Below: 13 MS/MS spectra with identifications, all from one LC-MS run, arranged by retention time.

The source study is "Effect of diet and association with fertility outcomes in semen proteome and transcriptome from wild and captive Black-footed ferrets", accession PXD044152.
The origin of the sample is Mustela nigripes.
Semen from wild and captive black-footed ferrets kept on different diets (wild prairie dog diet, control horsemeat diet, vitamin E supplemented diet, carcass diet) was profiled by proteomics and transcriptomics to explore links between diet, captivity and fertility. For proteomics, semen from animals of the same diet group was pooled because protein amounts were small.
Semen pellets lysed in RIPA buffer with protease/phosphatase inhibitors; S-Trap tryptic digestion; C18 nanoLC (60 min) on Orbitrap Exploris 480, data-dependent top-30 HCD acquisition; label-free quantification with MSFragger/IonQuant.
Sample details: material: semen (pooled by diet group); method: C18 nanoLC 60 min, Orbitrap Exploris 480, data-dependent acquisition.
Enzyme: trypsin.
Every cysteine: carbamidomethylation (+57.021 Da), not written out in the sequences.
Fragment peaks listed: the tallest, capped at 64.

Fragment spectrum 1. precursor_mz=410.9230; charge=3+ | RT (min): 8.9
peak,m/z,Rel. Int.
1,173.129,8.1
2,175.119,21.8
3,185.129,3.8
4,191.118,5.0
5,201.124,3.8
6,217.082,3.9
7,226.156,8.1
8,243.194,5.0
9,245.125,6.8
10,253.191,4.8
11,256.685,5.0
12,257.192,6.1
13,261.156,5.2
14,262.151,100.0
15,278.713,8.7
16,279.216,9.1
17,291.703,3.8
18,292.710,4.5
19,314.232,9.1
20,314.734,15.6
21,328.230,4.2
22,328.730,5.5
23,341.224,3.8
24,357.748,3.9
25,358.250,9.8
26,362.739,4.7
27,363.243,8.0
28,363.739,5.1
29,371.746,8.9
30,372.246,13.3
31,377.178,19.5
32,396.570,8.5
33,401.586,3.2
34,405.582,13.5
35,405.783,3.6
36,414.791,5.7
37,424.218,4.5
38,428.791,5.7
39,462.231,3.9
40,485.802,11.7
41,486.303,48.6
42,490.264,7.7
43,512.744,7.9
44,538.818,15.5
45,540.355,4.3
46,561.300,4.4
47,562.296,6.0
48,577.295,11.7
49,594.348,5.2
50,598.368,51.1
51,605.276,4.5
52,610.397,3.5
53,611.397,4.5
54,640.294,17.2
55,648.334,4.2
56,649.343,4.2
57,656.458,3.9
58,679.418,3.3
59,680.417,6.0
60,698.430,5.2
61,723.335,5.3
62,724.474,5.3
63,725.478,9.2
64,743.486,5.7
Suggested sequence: LFGGLVLDIKR
Estimated probability: 0.90
Intensity explained: 13%; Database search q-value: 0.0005; Observed mass: 1229.747 Da
Matched peaks: y1 175.119; y6 743.486; y6 2+ 372.246; y7 2+ 428.791; y9 2+ 485.802; b2 261.156; y6-H2O 725.478; y6-H2O 2+ 363.243

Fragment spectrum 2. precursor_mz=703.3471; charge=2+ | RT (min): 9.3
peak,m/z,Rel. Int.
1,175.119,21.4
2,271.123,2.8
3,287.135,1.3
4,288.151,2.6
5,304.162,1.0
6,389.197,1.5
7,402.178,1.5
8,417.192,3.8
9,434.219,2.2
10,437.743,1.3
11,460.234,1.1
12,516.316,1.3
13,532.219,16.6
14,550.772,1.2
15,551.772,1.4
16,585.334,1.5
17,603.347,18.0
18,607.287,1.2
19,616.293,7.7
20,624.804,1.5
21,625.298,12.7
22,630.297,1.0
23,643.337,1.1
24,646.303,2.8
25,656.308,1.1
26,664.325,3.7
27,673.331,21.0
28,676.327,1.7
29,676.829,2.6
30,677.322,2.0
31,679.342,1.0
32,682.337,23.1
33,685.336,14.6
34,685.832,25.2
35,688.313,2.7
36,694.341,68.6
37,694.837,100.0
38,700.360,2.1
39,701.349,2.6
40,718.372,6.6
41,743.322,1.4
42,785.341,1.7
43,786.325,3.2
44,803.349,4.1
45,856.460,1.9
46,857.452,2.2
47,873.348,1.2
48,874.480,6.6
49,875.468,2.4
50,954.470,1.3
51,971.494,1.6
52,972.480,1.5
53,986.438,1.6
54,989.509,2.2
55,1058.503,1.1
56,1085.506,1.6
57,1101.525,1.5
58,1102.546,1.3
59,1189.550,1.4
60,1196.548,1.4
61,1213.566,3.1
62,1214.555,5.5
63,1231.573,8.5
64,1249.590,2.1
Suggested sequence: MREDRDSLVER
Estimated probability: 0.95
Intensity explained: 71%; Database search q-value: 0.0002; Observed mass: 1404.680 Da
Matched peaks: y1 175.119; y2 304.162; y4 516.316; y5 603.347; y6 718.372; y7 874.480; y7 2+ 437.743; y8 989.509; b2 288.151; b3 417.192; b4 532.219; b5 688.313; b6 803.349; b6 2+ 402.178; b9 1102.546; b9 2+ 551.772; b10 1231.573; b10 2+ 616.293; y2-NH3 287.135; y5-H2O 585.334; y6-H2O 700.360; y6-NH3 701.349; y7-H2O 856.460; y7-NH3 857.452; y8-H2O 971.494; y8-NH3 972.480; y9-NH3 1101.525; y9-H2O 2+ 550.772; b2-NH3 271.123; b6-H2O 785.341; b6-NH3 786.325; b7-NH3 873.348; b8-NH3 986.438; b9-NH3 1085.506; b10-H2O 1213.566; b10-NH3 1214.555; b10-H2O 2+ 607.287; a3 389.197; p-H2O 2+ 694.341; p-NH3 2+ 694.837

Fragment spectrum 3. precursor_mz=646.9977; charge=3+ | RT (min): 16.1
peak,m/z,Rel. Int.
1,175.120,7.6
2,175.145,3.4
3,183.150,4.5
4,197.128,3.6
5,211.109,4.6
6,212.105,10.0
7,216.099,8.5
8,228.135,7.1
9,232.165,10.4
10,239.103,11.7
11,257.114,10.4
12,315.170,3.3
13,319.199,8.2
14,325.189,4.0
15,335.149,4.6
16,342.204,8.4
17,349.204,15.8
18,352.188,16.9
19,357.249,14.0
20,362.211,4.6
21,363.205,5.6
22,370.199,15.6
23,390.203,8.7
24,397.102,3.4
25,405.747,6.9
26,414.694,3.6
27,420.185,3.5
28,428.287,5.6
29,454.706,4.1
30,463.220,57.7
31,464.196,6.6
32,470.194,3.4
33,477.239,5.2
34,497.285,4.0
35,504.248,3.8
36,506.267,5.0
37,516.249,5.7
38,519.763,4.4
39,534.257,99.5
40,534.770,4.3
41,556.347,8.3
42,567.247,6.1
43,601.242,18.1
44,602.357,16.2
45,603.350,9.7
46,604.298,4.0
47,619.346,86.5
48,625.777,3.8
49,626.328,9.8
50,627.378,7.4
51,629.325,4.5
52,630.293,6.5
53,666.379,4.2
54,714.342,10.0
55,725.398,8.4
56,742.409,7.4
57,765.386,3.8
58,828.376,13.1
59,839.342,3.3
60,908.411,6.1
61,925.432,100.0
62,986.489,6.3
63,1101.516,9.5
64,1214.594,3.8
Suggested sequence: RKPDEVLDDEDAGAAPLK
Estimated probability: 0.90
Intensity explained: 12%; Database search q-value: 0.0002; Observed mass: 1937.971 Da
Matched peaks: y3 357.249; y4 428.287; y6 556.347; y7 627.378; y8 742.409; y10 986.489; y11 1101.516; y12 1214.594; b4 497.285; b5 626.328; b6 725.398; b6 2+ 363.205; b9 2+ 534.770

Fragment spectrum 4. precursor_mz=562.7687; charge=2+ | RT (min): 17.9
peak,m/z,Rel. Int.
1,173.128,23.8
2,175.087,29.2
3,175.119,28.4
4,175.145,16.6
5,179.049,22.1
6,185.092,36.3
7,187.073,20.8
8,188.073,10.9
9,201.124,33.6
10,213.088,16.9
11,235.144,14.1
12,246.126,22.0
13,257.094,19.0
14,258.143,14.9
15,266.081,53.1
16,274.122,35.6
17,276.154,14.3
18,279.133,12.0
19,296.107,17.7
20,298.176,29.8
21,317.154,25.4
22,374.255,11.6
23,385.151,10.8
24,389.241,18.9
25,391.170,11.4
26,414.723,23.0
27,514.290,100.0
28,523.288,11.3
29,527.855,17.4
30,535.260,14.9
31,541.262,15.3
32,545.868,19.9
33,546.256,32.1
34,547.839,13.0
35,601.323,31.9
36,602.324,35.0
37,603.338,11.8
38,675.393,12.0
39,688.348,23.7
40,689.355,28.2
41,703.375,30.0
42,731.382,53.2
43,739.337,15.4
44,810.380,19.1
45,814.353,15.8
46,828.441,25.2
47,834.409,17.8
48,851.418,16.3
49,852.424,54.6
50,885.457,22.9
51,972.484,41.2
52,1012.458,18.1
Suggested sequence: LCYSPDLEK
Estimated probability: 0.90
Intensity explained: 14%; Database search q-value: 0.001; Observed mass: 1123.523 Da
Matched peaks: y2 276.154; y3 389.241; y5 601.323; y6 688.348; y7 851.418; b2 274.122; y2-H2O 258.143; a2 246.126

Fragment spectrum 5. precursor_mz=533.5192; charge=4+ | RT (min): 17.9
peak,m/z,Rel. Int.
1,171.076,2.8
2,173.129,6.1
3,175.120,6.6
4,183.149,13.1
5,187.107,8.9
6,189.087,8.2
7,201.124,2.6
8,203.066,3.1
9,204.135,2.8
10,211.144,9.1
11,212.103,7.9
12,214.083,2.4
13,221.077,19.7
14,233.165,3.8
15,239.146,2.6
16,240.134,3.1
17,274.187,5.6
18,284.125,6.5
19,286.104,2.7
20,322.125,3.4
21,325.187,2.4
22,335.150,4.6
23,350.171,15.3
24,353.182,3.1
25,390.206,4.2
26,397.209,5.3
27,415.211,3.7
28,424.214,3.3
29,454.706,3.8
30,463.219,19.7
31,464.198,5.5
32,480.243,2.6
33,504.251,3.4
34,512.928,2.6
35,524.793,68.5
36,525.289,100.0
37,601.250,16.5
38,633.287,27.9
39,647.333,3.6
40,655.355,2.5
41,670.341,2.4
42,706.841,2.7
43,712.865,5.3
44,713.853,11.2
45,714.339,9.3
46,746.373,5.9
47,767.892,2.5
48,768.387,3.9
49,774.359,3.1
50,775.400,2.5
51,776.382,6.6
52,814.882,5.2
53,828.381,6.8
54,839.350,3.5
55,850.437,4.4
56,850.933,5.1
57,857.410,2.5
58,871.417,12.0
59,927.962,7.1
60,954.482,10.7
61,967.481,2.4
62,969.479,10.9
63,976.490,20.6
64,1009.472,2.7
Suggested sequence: SGSSLFQDVQKPSHDKWGK
Estimated probability: 0.90
Intensity explained: 12%; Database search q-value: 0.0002; Observed mass: 2130.048 Da
Matched peaks: y2 204.135; y3 390.206; y7 857.410; y8 954.482; y11 2+ 655.355; y12 2+ 712.865; y14 2+ 850.437; b16 2+ 871.417; y2-NH3 187.107; y13-H2O 2+ 767.892; y13-NH3 2+ 768.387; b3-H2O 214.083; y14 2+ M+1 850.933

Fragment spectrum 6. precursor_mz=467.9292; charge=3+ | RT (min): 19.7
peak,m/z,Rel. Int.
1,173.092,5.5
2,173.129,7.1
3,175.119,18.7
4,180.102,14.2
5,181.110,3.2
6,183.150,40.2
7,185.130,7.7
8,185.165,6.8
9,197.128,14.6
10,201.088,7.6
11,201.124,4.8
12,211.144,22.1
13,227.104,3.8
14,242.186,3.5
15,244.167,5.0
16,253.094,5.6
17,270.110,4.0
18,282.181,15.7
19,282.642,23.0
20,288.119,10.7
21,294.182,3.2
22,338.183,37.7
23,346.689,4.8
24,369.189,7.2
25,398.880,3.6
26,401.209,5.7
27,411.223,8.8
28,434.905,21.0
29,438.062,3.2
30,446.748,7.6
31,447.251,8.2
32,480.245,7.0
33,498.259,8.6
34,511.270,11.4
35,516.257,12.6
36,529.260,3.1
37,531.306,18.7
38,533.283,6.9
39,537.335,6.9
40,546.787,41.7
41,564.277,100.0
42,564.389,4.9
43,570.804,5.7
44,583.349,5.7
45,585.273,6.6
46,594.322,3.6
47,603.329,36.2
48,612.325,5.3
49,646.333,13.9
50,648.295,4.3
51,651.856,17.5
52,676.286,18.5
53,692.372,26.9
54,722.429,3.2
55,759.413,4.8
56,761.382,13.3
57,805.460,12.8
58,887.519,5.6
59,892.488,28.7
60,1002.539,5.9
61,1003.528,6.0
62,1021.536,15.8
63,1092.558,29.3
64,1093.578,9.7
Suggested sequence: VPLAESLKPEYR
Estimated probability: 0.99
Intensity explained: 74%; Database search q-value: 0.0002; Observed mass: 1400.766 Da
Matched peaks: y1 175.119; y2 338.183; y4 564.277; y4 2+ 282.642; y5 692.372; y5 2+ 346.689; y6 805.460; y7 892.488; y7 2+ 446.748; y8 1021.536; y8 2+ 511.270; y9 1092.558; y9 2+ 546.787; y10 2+ 603.329; y11 2+ 651.856; y11 3+ 434.905; b2 197.128; y8-H2O 1003.528; y10-H2O 2+ 594.322; int AE-CO 173.092; int SL-CO 173.129; int PL-CO 183.150; int LA 185.130; int AE 201.088; int SL 201.124; int PL 211.144; int PE 227.104; int LK 242.186; int AES-H2O 270.110; int PLA 282.181; int AES 288.119; int PLAE 411.223; int PLAES 498.259; y7 2+ M+1 447.251

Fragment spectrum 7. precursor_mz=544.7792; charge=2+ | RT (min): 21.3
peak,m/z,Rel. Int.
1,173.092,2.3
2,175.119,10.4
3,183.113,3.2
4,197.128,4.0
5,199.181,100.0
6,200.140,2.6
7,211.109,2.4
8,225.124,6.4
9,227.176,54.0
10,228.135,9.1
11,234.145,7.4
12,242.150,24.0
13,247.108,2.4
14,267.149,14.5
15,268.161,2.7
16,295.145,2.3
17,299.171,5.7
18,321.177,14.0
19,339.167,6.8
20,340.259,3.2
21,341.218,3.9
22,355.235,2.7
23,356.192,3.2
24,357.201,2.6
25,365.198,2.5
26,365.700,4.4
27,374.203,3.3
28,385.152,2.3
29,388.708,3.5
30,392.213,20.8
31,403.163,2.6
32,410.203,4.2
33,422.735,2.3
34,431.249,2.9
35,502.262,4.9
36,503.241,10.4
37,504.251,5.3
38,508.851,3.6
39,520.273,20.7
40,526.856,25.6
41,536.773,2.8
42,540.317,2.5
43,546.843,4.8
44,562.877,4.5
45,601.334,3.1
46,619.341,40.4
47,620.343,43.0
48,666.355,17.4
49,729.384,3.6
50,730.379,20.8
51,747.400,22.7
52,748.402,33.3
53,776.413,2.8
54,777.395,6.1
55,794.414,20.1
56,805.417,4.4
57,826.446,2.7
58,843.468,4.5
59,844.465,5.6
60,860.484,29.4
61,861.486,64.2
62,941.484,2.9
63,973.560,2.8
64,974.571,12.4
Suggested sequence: FFQYQVTR
Estimated probability: 0.90
Intensity explained: 10%; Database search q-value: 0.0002; Observed mass: 1087.544 Da
Matched peaks: y1 175.119; y5 666.355; y6 794.414; y7 941.484; b2 295.145; y6-NH3 777.395; y6-H2O 2+ 388.708; a2 267.149
Likely interfering peptide: LLLQVQASSK, 2+, precursor 543.83. Ions: b2 227.176; y2 234.145; y3 321.177; b3 340.259; y4 392.213; y5 520.273; y6 619.341; y7 747.400; y8 860.484; y9 973.560

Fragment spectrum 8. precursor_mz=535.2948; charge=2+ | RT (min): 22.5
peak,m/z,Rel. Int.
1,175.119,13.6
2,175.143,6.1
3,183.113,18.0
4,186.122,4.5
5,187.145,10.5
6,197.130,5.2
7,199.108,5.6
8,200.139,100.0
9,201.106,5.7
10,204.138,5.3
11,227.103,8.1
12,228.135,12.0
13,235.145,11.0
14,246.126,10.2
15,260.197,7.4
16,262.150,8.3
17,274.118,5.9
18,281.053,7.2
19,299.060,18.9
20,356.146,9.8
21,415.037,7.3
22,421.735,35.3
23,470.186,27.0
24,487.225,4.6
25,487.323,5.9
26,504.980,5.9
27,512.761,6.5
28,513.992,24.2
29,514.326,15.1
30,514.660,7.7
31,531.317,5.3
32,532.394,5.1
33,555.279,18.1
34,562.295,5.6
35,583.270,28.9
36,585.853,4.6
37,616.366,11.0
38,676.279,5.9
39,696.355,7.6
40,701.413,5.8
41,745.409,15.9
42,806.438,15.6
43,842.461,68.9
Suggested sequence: NIPEENILK
Estimated probability: 0.90
Intensity explained: 59%; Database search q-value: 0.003; Observed mass: 1068.575 Da
Matched peaks: y2 260.197; y4 487.323; y5 616.366; y6 745.409; y7 842.461; y7 2+ 421.735; b2 228.135; b5 583.270; a2 200.139; a5 555.279; int PE-CO 199.108; int PE 227.103; int PEE 356.146; int PEEN 470.186; int PEENIL 696.355

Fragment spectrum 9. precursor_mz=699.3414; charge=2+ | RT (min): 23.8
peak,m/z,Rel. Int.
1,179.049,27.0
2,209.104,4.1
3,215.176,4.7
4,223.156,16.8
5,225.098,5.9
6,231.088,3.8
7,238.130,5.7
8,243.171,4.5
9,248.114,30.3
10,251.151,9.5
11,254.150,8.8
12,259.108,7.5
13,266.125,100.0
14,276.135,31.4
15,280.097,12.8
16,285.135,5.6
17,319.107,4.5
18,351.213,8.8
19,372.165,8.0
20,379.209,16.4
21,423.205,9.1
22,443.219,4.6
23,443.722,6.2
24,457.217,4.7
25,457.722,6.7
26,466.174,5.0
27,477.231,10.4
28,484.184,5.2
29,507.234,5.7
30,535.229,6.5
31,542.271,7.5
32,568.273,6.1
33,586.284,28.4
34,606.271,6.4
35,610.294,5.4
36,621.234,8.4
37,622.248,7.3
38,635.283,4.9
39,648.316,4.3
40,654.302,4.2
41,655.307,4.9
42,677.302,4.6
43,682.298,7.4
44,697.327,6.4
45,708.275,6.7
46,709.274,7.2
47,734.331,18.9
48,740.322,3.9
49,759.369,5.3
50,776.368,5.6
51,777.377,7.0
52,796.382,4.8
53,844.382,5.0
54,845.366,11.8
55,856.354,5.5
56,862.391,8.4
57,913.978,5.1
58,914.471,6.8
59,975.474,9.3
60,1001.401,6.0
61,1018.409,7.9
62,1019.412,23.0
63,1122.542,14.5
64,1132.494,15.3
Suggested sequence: FQFIQGAEGTGDK
Estimated probability: 0.99
Intensity explained: 21%; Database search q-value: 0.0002; Observed mass: 1396.668 Da
Matched peaks: y5 477.231; y6 606.271; y7 677.302; y8 734.331; y9 862.391; y10 975.474; y11 1122.542; b2 276.135; b3 423.205; y9-H2O 844.382; y9-NH3 845.366; b2-NH3 259.108

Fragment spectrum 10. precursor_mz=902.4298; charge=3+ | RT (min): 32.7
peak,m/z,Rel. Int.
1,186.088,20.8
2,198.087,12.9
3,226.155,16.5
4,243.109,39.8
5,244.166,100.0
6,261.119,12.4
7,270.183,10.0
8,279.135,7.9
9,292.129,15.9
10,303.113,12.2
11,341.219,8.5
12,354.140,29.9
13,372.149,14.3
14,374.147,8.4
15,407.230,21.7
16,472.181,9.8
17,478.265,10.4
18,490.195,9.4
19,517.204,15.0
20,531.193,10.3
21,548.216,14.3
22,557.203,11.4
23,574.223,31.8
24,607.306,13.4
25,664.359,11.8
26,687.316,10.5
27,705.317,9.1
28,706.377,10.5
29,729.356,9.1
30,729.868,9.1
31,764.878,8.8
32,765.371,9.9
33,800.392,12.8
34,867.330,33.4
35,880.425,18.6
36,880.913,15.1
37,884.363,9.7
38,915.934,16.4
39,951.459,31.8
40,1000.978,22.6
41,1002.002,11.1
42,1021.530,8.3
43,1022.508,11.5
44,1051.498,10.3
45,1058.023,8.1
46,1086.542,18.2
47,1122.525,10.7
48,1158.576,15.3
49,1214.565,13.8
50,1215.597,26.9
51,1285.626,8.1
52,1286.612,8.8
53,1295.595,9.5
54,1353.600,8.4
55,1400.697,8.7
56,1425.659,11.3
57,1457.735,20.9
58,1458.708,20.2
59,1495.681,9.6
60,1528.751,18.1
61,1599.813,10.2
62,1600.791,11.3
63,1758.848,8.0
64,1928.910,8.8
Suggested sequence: EGGQYGLVAACAAGGQGHAMIVEAYPK
Estimated probability: 0.99
Intensity explained: 63%; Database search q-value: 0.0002; Observed mass: 2704.268 Da
Matched peaks: y2 244.166; y3 407.230; y4 478.265; y5 607.306; y6 706.377; y9 1021.530; y10 1158.576; y11 1215.597; y13 1400.697; y14 1457.735; y14 2+ 729.356; y15 1528.751; y15 2+ 764.878; y16 1599.813; y16 2+ 800.392; y17 2+ 880.425; y18 2+ 915.934; y19 2+ 951.459; y20 2+ 1000.978; b4 372.149; b7 705.317; y2-H2O 226.155; b4-H2O 354.140; b5-H2O 517.204; b6-H2O 574.223; b7-H2O 687.316; int GQ 186.088; int GGQ 243.109; int GLV 270.183; int QY 292.129; int AAC 303.113; int GLVA 341.219; int AACA 374.147

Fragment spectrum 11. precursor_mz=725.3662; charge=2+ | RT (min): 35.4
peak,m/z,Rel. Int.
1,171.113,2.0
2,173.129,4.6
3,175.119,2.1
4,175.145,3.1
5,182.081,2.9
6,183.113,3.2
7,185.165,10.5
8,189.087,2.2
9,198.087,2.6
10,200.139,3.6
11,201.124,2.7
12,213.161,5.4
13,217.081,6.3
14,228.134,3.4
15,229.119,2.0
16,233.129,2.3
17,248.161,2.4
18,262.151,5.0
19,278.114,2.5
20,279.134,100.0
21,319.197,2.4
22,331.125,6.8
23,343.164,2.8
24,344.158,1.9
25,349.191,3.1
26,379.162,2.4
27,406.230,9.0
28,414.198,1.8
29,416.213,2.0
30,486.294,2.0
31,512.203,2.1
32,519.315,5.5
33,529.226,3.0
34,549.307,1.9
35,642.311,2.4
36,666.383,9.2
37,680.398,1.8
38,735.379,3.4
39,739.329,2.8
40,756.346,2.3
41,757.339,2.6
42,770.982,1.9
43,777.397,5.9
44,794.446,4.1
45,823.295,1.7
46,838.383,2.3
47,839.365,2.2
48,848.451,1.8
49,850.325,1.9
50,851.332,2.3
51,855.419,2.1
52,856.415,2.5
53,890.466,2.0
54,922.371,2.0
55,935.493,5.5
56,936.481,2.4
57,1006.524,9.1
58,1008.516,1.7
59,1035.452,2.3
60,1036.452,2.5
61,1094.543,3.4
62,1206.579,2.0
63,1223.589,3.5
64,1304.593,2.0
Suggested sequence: SENIASLGESLAMK
Estimated probability: 0.90
Intensity explained: 14%; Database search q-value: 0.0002; Observed mass: 1448.718 Da
Matched peaks: y3 349.191; y5 549.307; y7 735.379; y8 848.451; y9 935.493; y10 1006.524; b2 217.081; b3 331.125; y8-NH3 2+ 416.213; a2 189.087

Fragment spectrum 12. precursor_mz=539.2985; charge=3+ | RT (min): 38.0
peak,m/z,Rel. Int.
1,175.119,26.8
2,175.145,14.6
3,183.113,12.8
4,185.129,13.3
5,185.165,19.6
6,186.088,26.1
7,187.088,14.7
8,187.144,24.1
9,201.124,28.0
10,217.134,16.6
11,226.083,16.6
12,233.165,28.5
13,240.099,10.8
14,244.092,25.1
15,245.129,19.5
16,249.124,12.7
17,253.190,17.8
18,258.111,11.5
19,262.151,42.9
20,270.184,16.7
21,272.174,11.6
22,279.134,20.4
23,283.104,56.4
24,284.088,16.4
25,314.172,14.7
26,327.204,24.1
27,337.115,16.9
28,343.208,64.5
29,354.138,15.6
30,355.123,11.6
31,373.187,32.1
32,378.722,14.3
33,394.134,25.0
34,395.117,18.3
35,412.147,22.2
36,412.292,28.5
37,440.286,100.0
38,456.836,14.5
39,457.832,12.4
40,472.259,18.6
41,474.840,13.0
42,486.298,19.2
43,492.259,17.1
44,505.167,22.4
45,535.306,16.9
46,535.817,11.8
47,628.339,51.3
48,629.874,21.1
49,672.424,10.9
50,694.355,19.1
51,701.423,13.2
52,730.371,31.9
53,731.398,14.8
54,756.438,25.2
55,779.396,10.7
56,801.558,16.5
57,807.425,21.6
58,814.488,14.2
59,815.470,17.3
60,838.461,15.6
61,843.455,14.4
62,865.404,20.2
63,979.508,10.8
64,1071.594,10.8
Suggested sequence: ANTFIAELKGLDPAR
Estimated probability: 0.90
Intensity explained: 16%; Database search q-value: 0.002; Observed mass: 1614.874 Da
Matched peaks: y1 175.119; y3 343.208; y6 628.339; y7 756.438; y7 2+ 378.722; y10 2+ 535.306; b2 186.088

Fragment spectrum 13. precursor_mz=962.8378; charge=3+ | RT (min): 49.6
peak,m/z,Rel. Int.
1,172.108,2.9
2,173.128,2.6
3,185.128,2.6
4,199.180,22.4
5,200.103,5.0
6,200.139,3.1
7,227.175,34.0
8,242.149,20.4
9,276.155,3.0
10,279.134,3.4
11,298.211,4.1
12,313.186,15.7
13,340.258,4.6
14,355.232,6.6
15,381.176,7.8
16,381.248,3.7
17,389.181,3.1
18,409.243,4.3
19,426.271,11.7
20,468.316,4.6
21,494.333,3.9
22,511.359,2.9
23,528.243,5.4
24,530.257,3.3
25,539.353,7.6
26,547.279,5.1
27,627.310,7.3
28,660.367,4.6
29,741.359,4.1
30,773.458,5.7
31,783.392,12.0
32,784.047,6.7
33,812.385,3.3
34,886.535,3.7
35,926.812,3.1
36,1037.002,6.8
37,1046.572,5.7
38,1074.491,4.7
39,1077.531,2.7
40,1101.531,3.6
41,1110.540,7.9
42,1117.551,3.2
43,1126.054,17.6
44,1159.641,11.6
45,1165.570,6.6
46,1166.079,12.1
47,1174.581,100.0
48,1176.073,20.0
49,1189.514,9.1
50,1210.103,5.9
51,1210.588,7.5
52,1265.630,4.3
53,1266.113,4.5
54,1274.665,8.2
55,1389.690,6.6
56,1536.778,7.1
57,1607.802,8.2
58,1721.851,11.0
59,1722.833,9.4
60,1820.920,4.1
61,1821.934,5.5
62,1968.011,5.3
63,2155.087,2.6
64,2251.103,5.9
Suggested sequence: LLIQAPPGEFVNAFDDLCLLIRDEK
Estimated probability: 0.99
Intensity explained: 75%; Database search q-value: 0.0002; Observed mass: 2885.492 Da
Matched peaks: y2 276.155; y4 547.279; y5 660.367; y6 773.458; y7 886.535; y8 1046.572; y9 1159.641; y10 1274.665; y11 1389.690; y12 1536.778; y13 1607.802; y14 1721.851; y15 1820.920; y16 1968.011; y18 2+ 1077.531; y19 2251.103; y19 2+ 1126.054; y20 2+ 1174.581; y21 2+ 1210.103; b2 227.175; b3 340.258; b4 468.316; b5 539.353; y4-NH3 530.257; y19-NH3 2+ 1117.551; y20-H2O 2+ 1165.570; y20-NH3 2+ 1166.079; y22-NH3 2+ 1265.630; a2 199.180; a5 511.359; int QA-CO 172.108; int QA 200.103; int IQ 242.149; int IQA 313.186; int LIQ 355.232; int PPGE 381.176; int LIQA 426.271; int PPGEF 528.243; int PPGEFV 627.310; y15 M+1 1821.934